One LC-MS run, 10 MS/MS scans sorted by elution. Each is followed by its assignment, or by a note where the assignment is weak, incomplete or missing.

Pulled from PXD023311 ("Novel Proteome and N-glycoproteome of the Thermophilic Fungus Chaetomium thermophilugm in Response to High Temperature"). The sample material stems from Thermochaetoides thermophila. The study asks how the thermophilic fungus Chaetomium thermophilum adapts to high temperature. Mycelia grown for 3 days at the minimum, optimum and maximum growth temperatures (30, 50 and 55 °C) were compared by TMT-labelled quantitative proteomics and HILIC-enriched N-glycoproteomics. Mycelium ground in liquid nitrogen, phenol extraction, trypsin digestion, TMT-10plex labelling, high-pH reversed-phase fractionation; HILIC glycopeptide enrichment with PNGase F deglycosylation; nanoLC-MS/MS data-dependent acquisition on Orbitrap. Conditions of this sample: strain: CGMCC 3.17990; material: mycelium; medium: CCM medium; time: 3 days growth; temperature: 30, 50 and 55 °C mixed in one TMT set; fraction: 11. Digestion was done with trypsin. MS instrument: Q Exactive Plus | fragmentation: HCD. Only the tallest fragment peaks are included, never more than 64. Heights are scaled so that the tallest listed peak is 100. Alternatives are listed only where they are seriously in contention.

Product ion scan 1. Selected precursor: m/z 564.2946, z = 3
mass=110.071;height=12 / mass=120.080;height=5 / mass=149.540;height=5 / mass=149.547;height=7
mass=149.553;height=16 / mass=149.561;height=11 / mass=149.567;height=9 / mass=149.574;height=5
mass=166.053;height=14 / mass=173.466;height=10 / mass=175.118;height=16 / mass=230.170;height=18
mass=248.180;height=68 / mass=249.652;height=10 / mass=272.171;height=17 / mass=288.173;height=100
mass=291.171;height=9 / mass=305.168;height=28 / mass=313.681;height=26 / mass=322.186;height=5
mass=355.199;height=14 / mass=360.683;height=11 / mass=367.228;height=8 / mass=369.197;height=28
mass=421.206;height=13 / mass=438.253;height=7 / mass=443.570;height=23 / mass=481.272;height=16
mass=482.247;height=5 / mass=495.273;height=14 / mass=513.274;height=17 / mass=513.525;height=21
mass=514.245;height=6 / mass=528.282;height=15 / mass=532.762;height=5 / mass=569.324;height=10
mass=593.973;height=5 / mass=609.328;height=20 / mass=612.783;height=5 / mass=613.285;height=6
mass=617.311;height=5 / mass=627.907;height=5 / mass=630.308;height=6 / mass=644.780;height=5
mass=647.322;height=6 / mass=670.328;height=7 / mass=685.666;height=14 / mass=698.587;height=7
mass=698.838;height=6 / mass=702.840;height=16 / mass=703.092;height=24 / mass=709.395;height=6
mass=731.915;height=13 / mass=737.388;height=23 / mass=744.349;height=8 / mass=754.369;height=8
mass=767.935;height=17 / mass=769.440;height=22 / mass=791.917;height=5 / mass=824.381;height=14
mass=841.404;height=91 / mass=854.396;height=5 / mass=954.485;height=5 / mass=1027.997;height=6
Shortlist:
- [TMT6plex]-HNQQIPNNH[Carbamidomethyl]FR	favoured
Observed mass: 1689.862 Da
What each peak is: 175.12 [y1], 322.19 [y2], 630.31 [y4], 744.35 [y5], 841.40 [y6], 421.21 [y6^2], 954.49 [y7], 367.23 [b1], 481.27 [b2], 609.33 [b3], 305.17 [b3^2], 737.39 [b4], 369.20 [b4^2], 613.29 [y4-NH3], 824.38 [y6-NH3], 360.68 [b4-NH3^2], 709.40 [a4], 110.07 [Imm-H], 120.08 [Imm-F], 230.17 [intact tag]

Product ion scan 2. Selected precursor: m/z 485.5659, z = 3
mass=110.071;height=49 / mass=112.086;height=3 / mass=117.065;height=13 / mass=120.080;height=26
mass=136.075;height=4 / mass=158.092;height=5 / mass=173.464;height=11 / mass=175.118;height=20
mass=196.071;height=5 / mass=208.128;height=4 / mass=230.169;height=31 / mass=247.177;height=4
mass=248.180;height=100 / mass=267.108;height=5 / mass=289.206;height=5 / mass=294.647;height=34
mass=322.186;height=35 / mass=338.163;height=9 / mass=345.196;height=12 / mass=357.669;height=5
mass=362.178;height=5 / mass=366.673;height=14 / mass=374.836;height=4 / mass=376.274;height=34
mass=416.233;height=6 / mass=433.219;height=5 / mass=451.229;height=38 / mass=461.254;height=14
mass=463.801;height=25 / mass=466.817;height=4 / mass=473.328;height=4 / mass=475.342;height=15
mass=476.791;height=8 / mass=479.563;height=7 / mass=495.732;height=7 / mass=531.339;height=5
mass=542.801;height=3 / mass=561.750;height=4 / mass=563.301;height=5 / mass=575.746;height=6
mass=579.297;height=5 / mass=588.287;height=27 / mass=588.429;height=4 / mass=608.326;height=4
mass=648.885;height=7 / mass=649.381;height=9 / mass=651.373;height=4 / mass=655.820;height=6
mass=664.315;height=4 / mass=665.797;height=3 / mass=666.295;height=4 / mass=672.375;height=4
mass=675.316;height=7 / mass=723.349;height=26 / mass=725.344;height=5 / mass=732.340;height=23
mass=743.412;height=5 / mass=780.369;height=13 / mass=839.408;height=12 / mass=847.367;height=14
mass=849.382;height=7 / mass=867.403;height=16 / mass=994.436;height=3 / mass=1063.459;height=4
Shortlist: no confident match
Observed mass: 1453.676 Da

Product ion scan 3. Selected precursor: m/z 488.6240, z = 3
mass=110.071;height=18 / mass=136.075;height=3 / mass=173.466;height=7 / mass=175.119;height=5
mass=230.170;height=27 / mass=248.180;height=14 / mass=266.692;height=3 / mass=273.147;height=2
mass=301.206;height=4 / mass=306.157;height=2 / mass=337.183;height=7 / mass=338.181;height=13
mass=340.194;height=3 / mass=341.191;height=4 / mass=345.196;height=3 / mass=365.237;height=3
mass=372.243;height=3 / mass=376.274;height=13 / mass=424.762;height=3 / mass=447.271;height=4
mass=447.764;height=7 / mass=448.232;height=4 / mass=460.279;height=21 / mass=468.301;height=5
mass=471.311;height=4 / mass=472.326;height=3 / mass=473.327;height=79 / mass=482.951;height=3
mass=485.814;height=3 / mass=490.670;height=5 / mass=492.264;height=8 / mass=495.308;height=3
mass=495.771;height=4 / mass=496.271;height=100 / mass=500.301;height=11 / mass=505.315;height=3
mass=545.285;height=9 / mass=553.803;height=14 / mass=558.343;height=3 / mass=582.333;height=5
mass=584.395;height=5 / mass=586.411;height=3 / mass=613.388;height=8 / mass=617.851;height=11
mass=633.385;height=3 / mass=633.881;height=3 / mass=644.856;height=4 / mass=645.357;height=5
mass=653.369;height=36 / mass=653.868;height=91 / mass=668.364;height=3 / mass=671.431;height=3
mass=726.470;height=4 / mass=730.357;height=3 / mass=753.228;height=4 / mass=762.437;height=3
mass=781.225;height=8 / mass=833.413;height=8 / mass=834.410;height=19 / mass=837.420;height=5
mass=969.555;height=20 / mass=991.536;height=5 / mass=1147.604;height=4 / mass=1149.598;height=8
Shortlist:
- [TMT6plex]-AAQLLGADPK[TMT6plex] plus a sodium ion in place of a proton (+21.982 Da), site not determined	probable
Organism: Chaetomium thermophilum | Observed mass: 1462.850 Da
What each peak is: 376.27 [y1], 473.33 [y2], 341.19 [y4^2], 582.33 [y9^2], 301.21 [b1], 372.24 [b2], 500.30 [b3], 613.39 [b4], 726.47 [b5], 991.54 [b8], 482.95 [p-NH3^3], 230.17 [intact tag]

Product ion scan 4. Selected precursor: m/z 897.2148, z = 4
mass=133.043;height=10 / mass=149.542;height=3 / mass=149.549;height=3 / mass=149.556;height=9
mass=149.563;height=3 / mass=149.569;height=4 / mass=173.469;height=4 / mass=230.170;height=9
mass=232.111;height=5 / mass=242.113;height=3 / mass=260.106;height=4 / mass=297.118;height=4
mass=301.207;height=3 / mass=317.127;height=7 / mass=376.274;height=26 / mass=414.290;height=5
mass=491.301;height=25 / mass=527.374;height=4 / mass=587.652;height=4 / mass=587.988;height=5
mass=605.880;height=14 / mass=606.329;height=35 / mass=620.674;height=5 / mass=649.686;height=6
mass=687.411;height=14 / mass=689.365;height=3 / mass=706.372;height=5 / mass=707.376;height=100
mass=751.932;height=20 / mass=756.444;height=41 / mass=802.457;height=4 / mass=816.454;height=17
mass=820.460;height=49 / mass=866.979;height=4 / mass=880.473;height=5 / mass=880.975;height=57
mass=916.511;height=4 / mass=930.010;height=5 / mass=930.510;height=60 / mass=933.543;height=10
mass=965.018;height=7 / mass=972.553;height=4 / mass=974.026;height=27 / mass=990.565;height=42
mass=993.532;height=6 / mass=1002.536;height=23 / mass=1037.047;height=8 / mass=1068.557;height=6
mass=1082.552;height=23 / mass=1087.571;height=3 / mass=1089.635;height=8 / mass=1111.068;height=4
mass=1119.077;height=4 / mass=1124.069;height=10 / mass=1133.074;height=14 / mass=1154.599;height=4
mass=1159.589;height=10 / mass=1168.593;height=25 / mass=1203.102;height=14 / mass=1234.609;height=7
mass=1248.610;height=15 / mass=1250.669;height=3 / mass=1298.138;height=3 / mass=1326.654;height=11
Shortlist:
- [TMT6plex]-AILNDPK[TMT6plex]YEEEVSGC[Carbamidomethyl]TAC[Carbamidomethyl]VGLITDDK[TMT6plex] at M+1	secure
PTMs: a TMT 6/10/11-plex tag on the N-terminus, a TMT 6/10/11-plex tag on K7, carbamidomethylation on C15, carbamidomethylation on C18 and a TMT 6/10/11-plex tag on K26 | Explained intensity: 85% | Cleavages seen: 23 of 25 | Organism: Chaetomium thermophilum | Observed mass: 3584.830 Da (M+1 peak)
What each peak is: 376.27 [y1], 491.30 [y2], 606.33 [y3], 707.38 [y4], 820.46 [y5], 933.54 [y6], 990.57 [y7], 1089.64 [y8], 301.21 [b1], 414.29 [b2], 527.37 [b3], 756.44 [b5], 605.88 [b7^2], 687.41 [b8^2], 751.93 [b9^2], 816.45 [b10^2], 880.98 [b11^2], 930.51 [b12^2], 974.03 [b13^2], 1002.54 [b14^2], 1082.55 [b15^2], 1133.07 [b16^2], 1168.59 [b17^2], 1248.61 [b18^2], 1298.14 [b19^2], 1326.65 [b20^2], 689.37 [y4-H2O], 916.51 [y6-NH3], 972.55 [y7-H2O], 965.02 [b13-H2O^2], 993.53 [b14-H2O^2], 1124.07 [b16-H2O^2], 1159.59 [b17-H2O^2], 232.11 [int C[Carbamidomethyl]V-CO], 260.11 [int C[Carbamidomethyl]V], 317.13 [int C[Carbamidomethyl]VG], 133.04 [Imm-C(cam)], 230.17 [intact tag]

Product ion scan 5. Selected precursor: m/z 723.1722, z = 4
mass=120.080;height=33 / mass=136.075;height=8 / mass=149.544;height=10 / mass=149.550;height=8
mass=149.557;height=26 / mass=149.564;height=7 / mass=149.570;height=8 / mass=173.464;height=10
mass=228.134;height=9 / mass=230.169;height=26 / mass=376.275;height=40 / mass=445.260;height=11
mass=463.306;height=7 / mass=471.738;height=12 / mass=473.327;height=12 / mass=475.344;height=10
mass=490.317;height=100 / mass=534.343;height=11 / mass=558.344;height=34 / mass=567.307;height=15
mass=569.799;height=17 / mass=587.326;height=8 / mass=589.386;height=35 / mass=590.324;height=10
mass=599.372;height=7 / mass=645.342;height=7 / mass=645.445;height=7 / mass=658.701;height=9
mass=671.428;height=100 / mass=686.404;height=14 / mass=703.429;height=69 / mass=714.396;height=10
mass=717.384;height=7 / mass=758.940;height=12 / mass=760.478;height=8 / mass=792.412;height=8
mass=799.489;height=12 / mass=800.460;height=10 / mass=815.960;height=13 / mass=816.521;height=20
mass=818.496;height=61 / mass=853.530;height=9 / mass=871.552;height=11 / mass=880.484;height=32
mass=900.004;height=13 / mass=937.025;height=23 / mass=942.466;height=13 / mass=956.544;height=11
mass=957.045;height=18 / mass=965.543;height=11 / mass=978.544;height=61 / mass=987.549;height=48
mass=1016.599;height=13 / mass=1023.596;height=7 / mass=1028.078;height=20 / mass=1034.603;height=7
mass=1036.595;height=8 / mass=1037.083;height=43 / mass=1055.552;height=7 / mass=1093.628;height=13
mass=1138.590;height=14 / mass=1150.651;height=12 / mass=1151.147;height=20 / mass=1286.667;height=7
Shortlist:
- [TMT6plex]-NTLIFPEDK[TMT6plex]NELTVLNVNK[TMT6plex] at M+1	secure
PTMs: a TMT 6/10/11-plex tag on the N-terminus, a TMT 6/10/11-plex tag on K9 and a TMT 6/10/11-plex tag on K19 | Explained intensity: 67% | Cleavages seen: 14 of 18 | Organism: Chaetomium thermophilum | Observed mass: 2888.660 Da (M+1 peak)
What each peak is: 376.28 [y1], 490.32 [y2], 589.39 [y3], 703.43 [y4], 445.26 [b2], 558.34 [b3], 671.43 [b4], 818.50 [b5], 758.94 [b9^2], 815.96 [b10^2], 880.48 [b11^2], 937.03 [b12^2], 987.55 [b13^2], 1037.08 [b14^2], 1093.63 [b15^2], 1150.65 [b16^2], 686.40 [y4-NH3], 799.49 [y5-NH3], 978.54 [b13-H2O^2], 1028.08 [b14-H2O^2], 228.13 [int LN], 942.47 [int PEDK[TMT6plex]NE], 120.08 [Imm-F], 230.17 [intact tag], 1151.15 [b16^2 isotope]

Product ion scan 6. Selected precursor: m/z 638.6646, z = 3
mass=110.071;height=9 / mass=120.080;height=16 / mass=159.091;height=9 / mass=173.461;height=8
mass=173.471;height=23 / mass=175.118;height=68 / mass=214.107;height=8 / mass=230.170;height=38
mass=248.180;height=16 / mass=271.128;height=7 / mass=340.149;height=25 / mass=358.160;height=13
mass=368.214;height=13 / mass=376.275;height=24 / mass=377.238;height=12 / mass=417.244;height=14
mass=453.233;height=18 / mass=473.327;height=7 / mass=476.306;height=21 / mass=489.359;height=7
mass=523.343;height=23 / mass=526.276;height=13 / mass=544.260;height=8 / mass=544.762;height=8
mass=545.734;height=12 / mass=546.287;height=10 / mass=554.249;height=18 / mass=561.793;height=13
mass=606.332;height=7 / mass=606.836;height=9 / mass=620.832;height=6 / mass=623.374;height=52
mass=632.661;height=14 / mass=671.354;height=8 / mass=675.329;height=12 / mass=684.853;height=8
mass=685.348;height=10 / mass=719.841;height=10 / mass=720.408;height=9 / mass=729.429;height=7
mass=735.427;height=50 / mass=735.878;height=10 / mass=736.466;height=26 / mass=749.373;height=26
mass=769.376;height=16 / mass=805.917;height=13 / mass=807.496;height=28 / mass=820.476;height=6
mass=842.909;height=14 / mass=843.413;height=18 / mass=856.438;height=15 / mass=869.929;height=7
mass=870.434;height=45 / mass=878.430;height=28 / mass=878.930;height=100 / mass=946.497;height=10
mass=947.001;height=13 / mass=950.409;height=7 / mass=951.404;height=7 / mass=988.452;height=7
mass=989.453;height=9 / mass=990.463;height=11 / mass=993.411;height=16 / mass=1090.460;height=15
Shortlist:
- [TMT6plex]-FVFIAPPSEEELER + a sodium ion in place of a proton (+21.982 Da) (site open)	probable
Organism: Chaetomium thermophilum | Observed mass: 1912.972 Da
What each peak is: 175.12 [y1], 417.24 [y3], 546.29 [y4], 675.33 [y5], 554.25 [y9^2], 719.84 [y12^2], 769.38 [y13^2], 377.24 [b1], 476.31 [b2], 623.37 [b3], 807.50 [b5], 993.41 [y8-NH3], 1090.46 [y9-NH3], 545.73 [y9-NH3^2], 632.66 [p-H2O^3], 120.08 [Imm-F], 230.17 [intact tag]

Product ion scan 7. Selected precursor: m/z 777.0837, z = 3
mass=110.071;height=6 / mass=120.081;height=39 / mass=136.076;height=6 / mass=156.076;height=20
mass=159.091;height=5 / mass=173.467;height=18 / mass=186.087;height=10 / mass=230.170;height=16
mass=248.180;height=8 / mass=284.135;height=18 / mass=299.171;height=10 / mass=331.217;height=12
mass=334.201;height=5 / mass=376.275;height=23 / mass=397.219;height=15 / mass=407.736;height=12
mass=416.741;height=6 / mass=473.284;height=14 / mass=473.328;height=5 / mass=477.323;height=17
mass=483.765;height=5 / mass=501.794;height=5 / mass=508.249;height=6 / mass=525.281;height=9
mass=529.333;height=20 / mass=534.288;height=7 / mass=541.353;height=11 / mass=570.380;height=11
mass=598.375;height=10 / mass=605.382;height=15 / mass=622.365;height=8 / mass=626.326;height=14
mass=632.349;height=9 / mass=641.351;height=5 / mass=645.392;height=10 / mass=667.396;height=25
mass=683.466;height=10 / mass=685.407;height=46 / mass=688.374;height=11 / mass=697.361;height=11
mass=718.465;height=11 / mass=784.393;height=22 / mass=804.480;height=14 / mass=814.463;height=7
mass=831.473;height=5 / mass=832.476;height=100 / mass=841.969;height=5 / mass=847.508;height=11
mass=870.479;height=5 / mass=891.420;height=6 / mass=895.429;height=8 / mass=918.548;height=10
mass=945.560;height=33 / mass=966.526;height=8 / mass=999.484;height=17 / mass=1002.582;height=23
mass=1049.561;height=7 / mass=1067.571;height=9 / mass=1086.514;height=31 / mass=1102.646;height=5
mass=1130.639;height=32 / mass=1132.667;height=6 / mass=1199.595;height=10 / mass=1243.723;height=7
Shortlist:
- [TMT6plex]-TPIGSFLGQLSSQSATQLGAH	secure
PTMs: a TMT 6/10/11-plex tag on the N-terminus | Explained intensity: 66% | Cleavages seen: 17 of 20 | Organism: Chaetomium thermophilum | Observed mass: 2328.229 Da
What each peak is: 156.08 [y1], 284.14 [y3], 397.22 [y4], 525.28 [y5], 626.33 [y6], 697.36 [y7], 784.39 [y8], 999.48 [y10], 1086.51 [y11], 1199.60 [y12], 331.22 [b1], 541.35 [b3], 598.38 [b4], 685.41 [b5], 832.48 [b6], 945.56 [b7], 1002.58 [b8], 1130.64 [b9], 1243.72 [b10], 508.25 [y5-NH3], 895.43 [y9-NH3], 667.40 [b5-H2O], 814.46 [b6-H2O], 570.38 [a4], 804.48 [a6], 1102.65 [a9], 186.09 [int GQ], 299.17 [int LGQ], 110.07 [Imm-H], 120.08 [Imm-F], 230.17 [intact tag]

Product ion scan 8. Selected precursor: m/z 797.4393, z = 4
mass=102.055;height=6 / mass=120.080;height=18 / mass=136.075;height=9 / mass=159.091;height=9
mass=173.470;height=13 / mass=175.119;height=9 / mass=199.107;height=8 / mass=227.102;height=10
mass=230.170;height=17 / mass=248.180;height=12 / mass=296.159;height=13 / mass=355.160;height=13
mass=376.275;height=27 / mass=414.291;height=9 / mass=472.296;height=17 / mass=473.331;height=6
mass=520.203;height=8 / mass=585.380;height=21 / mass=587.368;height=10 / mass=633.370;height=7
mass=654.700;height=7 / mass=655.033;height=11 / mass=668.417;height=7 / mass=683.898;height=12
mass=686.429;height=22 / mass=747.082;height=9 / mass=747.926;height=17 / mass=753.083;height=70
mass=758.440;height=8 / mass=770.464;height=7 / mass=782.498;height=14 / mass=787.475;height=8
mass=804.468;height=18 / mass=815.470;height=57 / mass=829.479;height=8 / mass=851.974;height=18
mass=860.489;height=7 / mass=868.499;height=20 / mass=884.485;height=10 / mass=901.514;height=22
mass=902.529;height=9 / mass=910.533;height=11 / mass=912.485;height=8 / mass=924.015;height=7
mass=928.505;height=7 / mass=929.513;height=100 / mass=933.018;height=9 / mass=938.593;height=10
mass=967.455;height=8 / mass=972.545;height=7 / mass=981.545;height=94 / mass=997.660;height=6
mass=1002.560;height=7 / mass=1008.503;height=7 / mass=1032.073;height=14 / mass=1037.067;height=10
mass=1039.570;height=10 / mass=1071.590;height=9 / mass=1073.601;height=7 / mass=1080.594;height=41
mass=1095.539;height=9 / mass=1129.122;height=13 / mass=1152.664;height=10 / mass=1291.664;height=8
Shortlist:
- [TMT6plex]-LEITENPPTPEQLQTILEYAGSK[TMT6plex]R at M+1	secure
PTMs: a TMT 6/10/11-plex tag on the N-terminus and a TMT 6/10/11-plex tag on K23 | Explained intensity: 73% | Cleavages seen: 18 of 23 | Organism: Chaetomium thermophilum | Observed mass: 3185.728 Da (M+1 peak)
What each peak is: 175.12 [y1], 910.53 [y6], 1039.57 [y7], 1152.66 [y8], 633.37 [y9^2], 683.90 [y10^2], 747.93 [y11^2], 804.47 [y12^2], 868.50 [y13^2], 933.02 [y14^2], 981.55 [y15^2], 654.70 [y15^3], 1032.07 [y16^2], 1080.59 [y17^2], 1129.12 [y18^2], 753.08 [y18^3], 472.30 [b2], 585.38 [b3], 686.43 [b4], 815.47 [b5], 929.51 [b6], 924.02 [y14-H2O^2], 972.55 [y15-H2O^2], 1071.59 [y17-H2O^2], 668.42 [b4-H2O], 912.49 [b6-NH3], 787.48 [a5], 901.51 [a6], 199.11 [int PT], 227.10 [int PE], 296.16 [int PPT], 355.16 [int PEQ], 102.06 [Imm-E], 136.08 [Imm-Y], 230.17 [intact tag], 655.03 [y15^3 isotope]

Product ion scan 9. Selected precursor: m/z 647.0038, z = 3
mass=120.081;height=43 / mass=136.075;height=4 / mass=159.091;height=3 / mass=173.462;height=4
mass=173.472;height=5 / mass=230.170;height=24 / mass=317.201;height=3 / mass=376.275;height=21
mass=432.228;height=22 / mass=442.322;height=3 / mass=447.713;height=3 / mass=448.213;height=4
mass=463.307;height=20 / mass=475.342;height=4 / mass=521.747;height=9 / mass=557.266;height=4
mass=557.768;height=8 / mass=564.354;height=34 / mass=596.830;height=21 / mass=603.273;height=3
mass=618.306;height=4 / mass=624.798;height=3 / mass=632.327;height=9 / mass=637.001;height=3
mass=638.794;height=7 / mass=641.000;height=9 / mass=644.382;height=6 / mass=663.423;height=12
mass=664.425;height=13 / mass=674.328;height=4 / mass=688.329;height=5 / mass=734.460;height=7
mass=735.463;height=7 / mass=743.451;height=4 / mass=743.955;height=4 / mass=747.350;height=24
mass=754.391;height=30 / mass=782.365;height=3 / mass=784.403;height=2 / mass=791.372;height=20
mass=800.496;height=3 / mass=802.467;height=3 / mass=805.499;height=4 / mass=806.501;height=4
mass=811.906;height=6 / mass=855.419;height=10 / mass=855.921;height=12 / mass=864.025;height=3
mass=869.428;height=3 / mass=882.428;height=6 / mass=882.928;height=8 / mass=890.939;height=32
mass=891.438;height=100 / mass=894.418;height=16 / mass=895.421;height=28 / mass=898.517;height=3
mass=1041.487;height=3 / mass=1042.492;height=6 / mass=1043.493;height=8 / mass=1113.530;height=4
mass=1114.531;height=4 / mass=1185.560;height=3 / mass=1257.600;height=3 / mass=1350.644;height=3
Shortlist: not identified
Observed mass: 1937.990 Da

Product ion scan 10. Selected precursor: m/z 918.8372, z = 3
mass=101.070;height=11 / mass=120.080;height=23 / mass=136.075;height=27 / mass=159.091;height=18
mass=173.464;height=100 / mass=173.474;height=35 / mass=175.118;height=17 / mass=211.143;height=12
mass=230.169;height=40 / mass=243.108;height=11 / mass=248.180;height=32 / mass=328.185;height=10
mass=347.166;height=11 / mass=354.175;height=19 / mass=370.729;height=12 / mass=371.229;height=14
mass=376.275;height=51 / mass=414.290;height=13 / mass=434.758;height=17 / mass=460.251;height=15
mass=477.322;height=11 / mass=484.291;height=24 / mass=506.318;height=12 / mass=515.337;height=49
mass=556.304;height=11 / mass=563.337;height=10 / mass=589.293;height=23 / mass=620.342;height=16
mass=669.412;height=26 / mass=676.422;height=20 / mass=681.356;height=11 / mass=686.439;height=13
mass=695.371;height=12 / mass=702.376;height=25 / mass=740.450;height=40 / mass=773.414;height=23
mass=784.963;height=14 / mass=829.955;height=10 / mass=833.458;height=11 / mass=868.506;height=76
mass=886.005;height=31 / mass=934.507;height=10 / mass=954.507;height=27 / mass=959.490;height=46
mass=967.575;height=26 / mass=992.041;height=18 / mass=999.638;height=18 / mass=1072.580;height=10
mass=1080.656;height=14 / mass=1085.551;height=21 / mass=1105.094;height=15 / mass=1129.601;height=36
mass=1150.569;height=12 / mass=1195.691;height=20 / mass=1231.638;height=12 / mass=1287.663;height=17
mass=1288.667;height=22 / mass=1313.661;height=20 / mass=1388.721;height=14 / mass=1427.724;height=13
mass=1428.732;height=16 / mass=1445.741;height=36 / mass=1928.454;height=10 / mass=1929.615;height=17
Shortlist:
- [TMT6plex]-LATPGAQVLDLGTGTGIWAIELGDR at M+1	secure
PTMs: a TMT 6/10/11-plex tag on the N-terminus | Explained intensity: 52% | Cleavages seen: 20 of 24 | Organism: Chaetomium thermophilum | Observed mass: 2753.490 Da (M+1 peak)
What each peak is: 175.12 [y1], 347.17 [y3], 460.25 [y4], 589.29 [y5], 702.38 [y6], 773.41 [y7], 959.49 [y8], 1072.58 [y9], 1129.60 [y10], 1287.66 [y12], 1388.72 [y13], 1445.74 [y14], 414.29 [b2], 515.34 [b3], 669.41 [b5], 740.45 [b6], 868.51 [b7], 967.58 [b8], 1080.66 [b9], 1195.69 [b10], 556.30 [y10-H2O^2], 1427.72 [y14-H2O], 934.51 [y18-H2O^2], 328.19 [int VLD], 354.18 [int PGAQ], 484.29 [int IWAI], 101.07 [Imm-Q], 159.09 [Imm-W], 230.17 [intact tag], 1288.67 [y12 isotope], 1428.73 [y14-H2O isotope]